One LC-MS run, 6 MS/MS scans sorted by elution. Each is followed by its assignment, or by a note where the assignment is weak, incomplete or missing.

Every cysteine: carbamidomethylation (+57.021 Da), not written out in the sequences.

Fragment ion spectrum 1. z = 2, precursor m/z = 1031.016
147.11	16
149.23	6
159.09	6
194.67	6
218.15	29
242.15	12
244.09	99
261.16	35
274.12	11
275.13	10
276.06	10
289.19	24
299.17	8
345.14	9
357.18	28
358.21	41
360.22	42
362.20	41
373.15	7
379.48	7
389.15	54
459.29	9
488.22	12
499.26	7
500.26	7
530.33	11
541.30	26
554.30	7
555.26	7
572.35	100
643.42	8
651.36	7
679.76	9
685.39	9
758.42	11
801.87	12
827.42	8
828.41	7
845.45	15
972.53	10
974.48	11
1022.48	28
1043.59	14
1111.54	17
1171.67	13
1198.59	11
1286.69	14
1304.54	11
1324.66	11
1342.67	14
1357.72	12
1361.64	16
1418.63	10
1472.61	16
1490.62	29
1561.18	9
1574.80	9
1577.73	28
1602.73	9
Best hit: ICDVSEADKADVDIAVAAAK 0.99
Backbone bonds with an ion: 16 of 19
Identified fragments:
147.11	16	y1
149.23	6	unassigned
159.09	6	unassigned
194.67	6	unassigned
218.15	29	y2
242.15	12	internal AVA
244.09	99	unassigned
261.16	35	unassigned
274.12	11	b2
275.13	10	unassigned
276.06	10	unassigned
289.19	24	y3
299.17	8	unassigned
345.14	9	unassigned
357.18	28	unassigned
358.21	41	unassigned
360.22	42	y4
362.20	41	unassigned
373.15	7	unassigned
379.48	7	unassigned
389.15	54	b3
459.29	9	y5
488.22	12	b4
499.26	7	unassigned
500.26	7	unassigned
530.33	11	y6
541.30	26	unassigned
554.30	7	unassigned
555.26	7	unassigned
572.35	100	unassigned
643.42	8	y7
651.36	7	unassigned
679.76	9	unassigned
685.39	9	unassigned
758.42	11	unassigned
801.87	12	b15 2+
827.42	8	unassigned
828.41	7	unassigned
845.45	15	unassigned
972.53	10	y10
974.48	11	y19 2+
1022.48	28	p-NH3 2+
1043.59	14	y11
1111.54	17	unassigned
1171.67	13	y12
1198.59	11	unassigned
1286.69	14	y13
1304.54	11	unassigned
1324.66	11	unassigned
1342.67	14	unassigned
1357.72	12	y14
1361.64	16	unassigned
1418.63	10	b13
1472.61	16	unassigned
1490.62	29	unassigned
1561.18	9	unassigned
1574.80	9	unassigned
1577.73	28	unassigned
1602.73	9	b15
Probable second peptide in the scan: DQIQSEYSHESWPITGGK, 2+, precursor 1031.48. Ions: b2 244.09, y3 261.16, b3 357.18, y4 362.20, y7 758.42, b11 1304.54, y12 1361.64, b12 1490.62, y14 1577.73

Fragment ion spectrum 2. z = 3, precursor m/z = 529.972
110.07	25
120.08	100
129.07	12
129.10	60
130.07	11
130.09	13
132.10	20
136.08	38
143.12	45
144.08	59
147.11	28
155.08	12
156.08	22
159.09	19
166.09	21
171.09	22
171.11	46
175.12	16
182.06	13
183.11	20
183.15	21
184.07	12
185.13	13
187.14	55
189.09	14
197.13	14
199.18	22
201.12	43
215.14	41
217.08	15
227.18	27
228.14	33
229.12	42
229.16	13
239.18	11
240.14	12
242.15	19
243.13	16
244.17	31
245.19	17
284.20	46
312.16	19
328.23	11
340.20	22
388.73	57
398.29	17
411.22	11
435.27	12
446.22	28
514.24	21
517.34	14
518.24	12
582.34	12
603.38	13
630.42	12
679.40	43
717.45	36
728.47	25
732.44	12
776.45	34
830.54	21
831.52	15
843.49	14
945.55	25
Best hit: AVVDKEGIPPFFIR 0.90
Backbone bonds with an ion: 6 of 13
Identified fragments:
110.07	25	unassigned
120.08	100	imm. F
129.07	12	unassigned
129.10	60	unassigned
130.07	11	unassigned
130.09	13	unassigned
132.10	20	unassigned
136.08	38	unassigned
143.12	45	a2
144.08	59	unassigned
147.11	28	unassigned
155.08	12	unassigned
156.08	22	unassigned
159.09	19	unassigned
166.09	21	unassigned
171.09	22	unassigned
171.11	46	b2
175.12	16	y1
182.06	13	unassigned
183.11	20	unassigned
183.15	21	unassigned
184.07	12	unassigned
185.13	13	unassigned
187.14	55	unassigned
189.09	14	unassigned
197.13	14	unassigned
199.18	22	unassigned
201.12	43	unassigned
215.14	41	unassigned
217.08	15	unassigned
227.18	27	unassigned
228.14	33	unassigned
229.12	42	unassigned
229.16	13	unassigned
239.18	11	unassigned
240.14	12	unassigned
242.15	19	unassigned
243.13	16	unassigned
244.17	31	unassigned
245.19	17	unassigned
284.20	46	unassigned
312.16	19	unassigned
328.23	11	unassigned
340.20	22	y5 2+
388.73	57	y6 2+
398.29	17	unassigned
411.22	11	unassigned
435.27	12	y3
446.22	28	unassigned
514.24	21	unassigned
517.34	14	unassigned
518.24	12	unassigned
582.34	12	y4
603.38	13	unassigned
630.42	12	unassigned
679.40	43	y5
717.45	36	unassigned
728.47	25	unassigned
732.44	12	unassigned
776.45	34	y6
830.54	21	unassigned
831.52	15	unassigned
843.49	14	unassigned
945.55	25	unassigned

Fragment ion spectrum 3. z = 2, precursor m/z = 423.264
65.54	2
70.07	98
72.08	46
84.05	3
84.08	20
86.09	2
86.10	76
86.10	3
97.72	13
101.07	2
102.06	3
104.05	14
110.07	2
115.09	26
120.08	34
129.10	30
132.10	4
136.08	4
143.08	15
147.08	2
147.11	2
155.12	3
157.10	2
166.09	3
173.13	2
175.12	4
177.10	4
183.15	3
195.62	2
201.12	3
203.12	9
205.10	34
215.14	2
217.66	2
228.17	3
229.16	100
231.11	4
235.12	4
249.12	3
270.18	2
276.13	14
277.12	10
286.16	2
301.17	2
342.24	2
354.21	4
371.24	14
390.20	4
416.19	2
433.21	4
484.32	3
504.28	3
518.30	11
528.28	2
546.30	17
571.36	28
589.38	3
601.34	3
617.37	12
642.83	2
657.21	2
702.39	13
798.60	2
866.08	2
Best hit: VKFELPI 0.75; alternatively other 0.25
Identified fragments:
65.54	2	unassigned
70.07	98	imm. P
72.08	46	imm. V
84.05	3	imm. E-H2O
84.08	20	imm. K-NH3
86.09	2	unassigned
86.10	76	imm. L/I
86.10	3	unassigned
97.72	13	unassigned
101.07	2	unassigned
102.06	3	imm. E
104.05	14	unassigned
110.07	2	unassigned
115.09	26	unassigned
120.08	34	imm. F
129.10	30	unassigned
132.10	4	y1
136.08	4	unassigned
143.08	15	unassigned
147.08	2	unassigned
147.11	2	unassigned
155.12	3	unassigned
157.10	2	unassigned
166.09	3	unassigned
173.13	2	unassigned
175.12	4	unassigned
177.10	4	unassigned
183.15	3	unassigned
195.62	2	unassigned
201.12	3	unassigned
203.12	9	unassigned
205.10	34	unassigned
215.14	2	unassigned
217.66	2	unassigned
228.17	3	b2
229.16	100	y2
231.11	4	unassigned
235.12	4	unassigned
249.12	3	internal FE-CO
270.18	2	unassigned
276.13	14	unassigned
277.12	10	internal FE
286.16	2	unassigned
301.17	2	unassigned
342.24	2	y3
354.21	4	unassigned
371.24	14	unassigned
390.20	4	internal FEL
416.19	2	unassigned
433.21	4	unassigned
484.32	3	unassigned
504.28	3	b4
518.30	11	internal KFEL
528.28	2	unassigned
546.30	17	unassigned
571.36	28	unassigned
589.38	3	unassigned
601.34	3	unassigned
617.37	12	b5
642.83	2	unassigned
657.21	2	unassigned
702.39	13	unassigned
798.60	2	unassigned
866.08	2	unassigned

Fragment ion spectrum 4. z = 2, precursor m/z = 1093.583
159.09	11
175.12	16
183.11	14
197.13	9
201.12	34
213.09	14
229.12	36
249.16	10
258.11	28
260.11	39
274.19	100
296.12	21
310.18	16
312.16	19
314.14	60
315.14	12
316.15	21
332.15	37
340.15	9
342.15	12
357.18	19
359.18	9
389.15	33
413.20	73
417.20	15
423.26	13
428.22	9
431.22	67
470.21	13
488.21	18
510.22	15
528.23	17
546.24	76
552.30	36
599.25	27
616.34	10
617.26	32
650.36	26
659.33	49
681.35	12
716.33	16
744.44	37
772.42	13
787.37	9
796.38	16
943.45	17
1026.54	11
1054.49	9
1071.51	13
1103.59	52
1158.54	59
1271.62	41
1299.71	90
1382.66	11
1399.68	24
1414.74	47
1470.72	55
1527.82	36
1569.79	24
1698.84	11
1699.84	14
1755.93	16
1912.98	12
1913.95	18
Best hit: (+42.01)-STTVDIIDPVPFDKGIGDVR 0.99
Backbone bonds with an ion: 11 of 19
Identified fragments:
159.09	11	unassigned
175.12	16	y1
183.11	14	internal TV-H2O
197.13	9	internal PV
201.12	34	internal TV
213.09	14	b2-H2O
229.12	36	unassigned
249.16	10	unassigned
258.11	28	unassigned
260.11	39	unassigned
274.19	100	y2
296.12	21	unassigned
310.18	16	unassigned
312.16	19	internal DPV
314.14	60	b3-H2O
315.14	12	unassigned
316.15	21	internal TVD
332.15	37	b3
340.15	9	unassigned
342.15	12	unassigned
357.18	19	unassigned
359.18	9	unassigned
389.15	33	unassigned
413.20	73	b4-H2O
417.20	15	internal TTVD
423.26	13	unassigned
428.22	9	unassigned
431.22	67	b4
470.21	13	unassigned
488.21	18	unassigned
510.22	15	unassigned
528.23	17	b5-H2O
546.24	76	b5
552.30	36	y10 2+
599.25	27	unassigned
616.34	10	y6
617.26	32	unassigned
650.36	26	y12 2+
659.33	49	b6
681.35	12	unassigned
716.33	16	unassigned
744.44	37	y7
772.42	13	b7
787.37	9	unassigned
796.38	16	unassigned
943.45	17	unassigned
1026.54	11	unassigned
1054.49	9	unassigned
1071.51	13	unassigned
1103.59	52	y10
1158.54	59	unassigned
1271.62	41	unassigned
1299.71	90	y12
1382.66	11	unassigned
1399.68	24	unassigned
1414.74	47	y13
1470.72	55	unassigned
1527.82	36	y14
1569.79	24	unassigned
1698.84	11	unassigned
1699.84	14	unassigned
1755.93	16	y16
1912.98	12	unassigned
1913.95	18	unassigned
Probable second peptide in the scan: EVMQEVAQLSQFDEELYK, 2+, precursor 1093.52. Ions: b2 229.12, y2 310.18, y3 423.26, b5 617.26, y5 681.35, b6 716.33, b7 787.37, y6 796.38, y7 943.45, y8 1071.51, y9 1158.54, y10 1271.62, y11 1399.68, y12 1470.72, y13 1569.79, y14 1698.84

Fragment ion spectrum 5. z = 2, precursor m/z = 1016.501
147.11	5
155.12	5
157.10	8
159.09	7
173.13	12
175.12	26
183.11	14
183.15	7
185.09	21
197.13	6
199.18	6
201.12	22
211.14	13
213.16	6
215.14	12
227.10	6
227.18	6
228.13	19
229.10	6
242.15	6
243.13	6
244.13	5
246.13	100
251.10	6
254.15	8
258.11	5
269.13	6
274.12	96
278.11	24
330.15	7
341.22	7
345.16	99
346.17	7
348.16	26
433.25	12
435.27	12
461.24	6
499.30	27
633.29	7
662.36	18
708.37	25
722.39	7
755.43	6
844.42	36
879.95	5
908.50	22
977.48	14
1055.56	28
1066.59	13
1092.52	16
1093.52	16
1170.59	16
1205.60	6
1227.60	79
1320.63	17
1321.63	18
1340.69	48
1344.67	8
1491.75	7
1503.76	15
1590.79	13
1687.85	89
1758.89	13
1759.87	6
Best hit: CLAPSYLGDFSISGEFLR 0.99
Backbone bonds with an ion: 12 of 17
Identified fragments:
147.11	5	unassigned
155.12	5	unassigned
157.10	8	internal PS-CO
159.09	7	unassigned
173.13	12	internal SI-CO
175.12	26	y1
183.11	14	internal SI-H2O
183.15	7	unassigned
185.09	21	internal PS
197.13	6	unassigned
199.18	6	unassigned
201.12	22	internal SI
211.14	13	unassigned
213.16	6	unassigned
215.14	12	unassigned
227.10	6	unassigned
227.18	6	unassigned
228.13	19	unassigned
229.10	6	unassigned
242.15	6	unassigned
243.13	6	unassigned
244.13	5	unassigned
246.13	100	a2
251.10	6	internal SY
254.15	8	unassigned
258.11	5	unassigned
269.13	6	unassigned
274.12	96	b2
278.11	24	unassigned
330.15	7	internal PSY-H2O
341.22	7	unassigned
345.16	99	b3
346.17	7	unassigned
348.16	26	internal PSY
433.25	12	unassigned
435.27	12	y3
461.24	6	internal PSYL
499.30	27	unassigned
633.29	7	internal PSYLGD
662.36	18	unassigned
708.37	25	y6
722.39	7	unassigned
755.43	6	unassigned
844.42	36	y15 2+
879.95	5	y16 2+
908.50	22	y8
977.48	14	unassigned
1055.56	28	y9
1066.59	13	unassigned
1092.52	16	unassigned
1093.52	16	unassigned
1170.59	16	y10
1205.60	6	unassigned
1227.60	79	y11
1320.63	17	unassigned
1321.63	18	unassigned
1340.69	48	y12
1344.67	8	unassigned
1491.75	7	unassigned
1503.76	15	y13
1590.79	13	y14
1687.85	89	y15
1758.89	13	y16
1759.87	6	unassigned

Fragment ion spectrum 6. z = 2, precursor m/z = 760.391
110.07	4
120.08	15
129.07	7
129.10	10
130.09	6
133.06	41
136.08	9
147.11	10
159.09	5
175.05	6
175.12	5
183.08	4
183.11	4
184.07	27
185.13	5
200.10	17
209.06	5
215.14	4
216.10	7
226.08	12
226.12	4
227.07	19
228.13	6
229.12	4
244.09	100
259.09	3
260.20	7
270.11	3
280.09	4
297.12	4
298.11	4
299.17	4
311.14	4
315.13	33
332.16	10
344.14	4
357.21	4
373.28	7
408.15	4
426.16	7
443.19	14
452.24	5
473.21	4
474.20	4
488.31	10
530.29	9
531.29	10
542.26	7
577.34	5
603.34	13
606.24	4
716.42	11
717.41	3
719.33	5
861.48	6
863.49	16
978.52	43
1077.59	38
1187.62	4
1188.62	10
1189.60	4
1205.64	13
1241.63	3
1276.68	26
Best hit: DQAQVDFLDDLLK 0.99
Backbone bonds with an ion: 11 of 12
Identified fragments:
110.07	4	unassigned
120.08	15	imm. F
129.07	7	unassigned
129.10	10	y1-H2O
130.09	6	y1-NH3
133.06	41	unassigned
136.08	9	unassigned
147.11	10	y1
159.09	5	unassigned
175.05	6	unassigned
175.12	5	unassigned
183.08	4	unassigned
183.11	4	unassigned
184.07	27	unassigned
185.13	5	unassigned
200.10	17	internal QA
209.06	5	unassigned
215.14	4	unassigned
216.10	7	a2
226.08	12	b2-H2O
226.12	4	unassigned
227.07	19	b2-NH3
228.13	6	internal QV
229.12	4	internal LD
244.09	100	b2
259.09	3	unassigned
260.20	7	y2
270.11	3	unassigned
280.09	4	unassigned
297.12	4	b3-H2O
298.11	4	b3-NH3
299.17	4	internal AQV
311.14	4	unassigned
315.13	33	b3
332.16	10	unassigned
344.14	4	internal LDD
357.21	4	unassigned
373.28	7	y3
408.15	4	unassigned
426.16	7	b4-NH3
443.19	14	b4
452.24	5	unassigned
473.21	4	unassigned
474.20	4	unassigned
488.31	10	y4
530.29	9	y9-H2O 2+
531.29	10	unassigned
542.26	7	b5
577.34	5	unassigned
603.34	13	y5
606.24	4	unassigned
716.42	11	y6
717.41	3	unassigned
719.33	5	unassigned
861.48	6	unassigned
863.49	16	y7
978.52	43	y8
1077.59	38	y9
1187.62	4	unassigned
1188.62	10	y10-NH3
1189.60	4	unassigned
1205.64	13	y10
1241.63	3	unassigned
1276.68	26	y11

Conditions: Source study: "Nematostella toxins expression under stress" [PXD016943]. Organism: Nematostella vectensis. The study asks how abiotic stress affects venom (toxin) production in the sea anemone Nematostella vectensis from populations along a latitudinal cline. For proteomics, female polyps from a Massachusetts and a North Carolina population were exposed to a combined stress (heat, salinity, UV) or kept at control conditions, and their proteomes were compared by label-free quantification, with control and stress samples run in pairs and technical triplicates. Conditions of this sample: material: whole polyps (3 females pooled); strain: North Carolina population; treatment: control (20 °C, normal conditions). Proteins were proteolysed with trypsin. MS/MS on Q Exactive, fragmentation by HCD.